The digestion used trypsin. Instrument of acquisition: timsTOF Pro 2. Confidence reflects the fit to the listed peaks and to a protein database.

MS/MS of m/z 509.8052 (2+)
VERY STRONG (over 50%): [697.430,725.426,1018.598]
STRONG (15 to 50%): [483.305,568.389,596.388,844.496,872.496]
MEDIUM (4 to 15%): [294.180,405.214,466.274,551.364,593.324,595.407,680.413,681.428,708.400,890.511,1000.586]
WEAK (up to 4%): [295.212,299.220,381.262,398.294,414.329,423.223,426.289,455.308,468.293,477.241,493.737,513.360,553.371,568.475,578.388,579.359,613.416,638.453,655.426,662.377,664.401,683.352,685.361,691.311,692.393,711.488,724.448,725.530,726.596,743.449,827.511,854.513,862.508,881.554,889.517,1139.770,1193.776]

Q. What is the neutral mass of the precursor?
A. By the relation M = (m/z − 1.00728) × 2, M is 1017.596 Da.

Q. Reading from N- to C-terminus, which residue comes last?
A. K = lysine.

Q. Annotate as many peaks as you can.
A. 294.18 = y2+ +FK, 423.22 = y3+ +E, 593.32 = y5+ +GI, 692.39 = y6+ +V, 862.51 = y8+ +GL, 426.29 = b4+, 483.31 = b5+ +G, 596.39 = b6+ +I, 725.43 = b7+ +E, 872.50 = b8+ +F, 405.21 = y3-H2O+, 844.50 = y8-H2O+, 466.27 = b5-NH3+, 578.39 = b6-H2O+, 579.36 = b6-NH3+, 708.40 = b7-NH3+, 299.22 = a3+, 455.31 = a5+, 568.39 = a6+, 697.43 = a7+, 1018.60 = precursor+

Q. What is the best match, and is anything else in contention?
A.
  RGLVGIEFK | 99%

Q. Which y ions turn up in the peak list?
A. y2, y3, y5, y6 and y8.